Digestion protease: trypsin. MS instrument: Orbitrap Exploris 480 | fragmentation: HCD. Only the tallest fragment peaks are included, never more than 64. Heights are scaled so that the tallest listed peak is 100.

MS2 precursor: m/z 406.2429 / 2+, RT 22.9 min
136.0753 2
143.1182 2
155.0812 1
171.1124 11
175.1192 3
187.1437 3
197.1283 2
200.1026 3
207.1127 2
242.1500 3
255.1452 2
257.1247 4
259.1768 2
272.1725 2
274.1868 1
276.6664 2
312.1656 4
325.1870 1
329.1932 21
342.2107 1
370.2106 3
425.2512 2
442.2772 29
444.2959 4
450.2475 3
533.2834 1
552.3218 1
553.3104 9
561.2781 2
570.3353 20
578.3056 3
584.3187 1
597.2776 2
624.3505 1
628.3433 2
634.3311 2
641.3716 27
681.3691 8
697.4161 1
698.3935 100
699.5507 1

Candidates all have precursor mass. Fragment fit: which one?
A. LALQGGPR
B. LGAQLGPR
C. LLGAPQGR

B fits best.

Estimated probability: 0.99
Peak labels: {"175.1192": "y1", "272.1725": "y2", "329.1932": "y3", "442.2772": "y4", "570.3353": "y5", "641.3716": "y6", "698.3935": "y7", "171.1124": "b2", "242.1500": "b3", "370.2106": "b4", "255.1452": "y2-NH3", "312.1656": "y3-NH3", "425.2512": "y4-NH3", "553.3104": "y5-NH3", "624.3505": "y6-NH3", "681.3691": "y7-NH3", "143.1182": "a2", "342.2107": "a4", "155.0812": "internal-GP", "200.1026": "internal-AQ", "257.1247": "internal-GAQ"}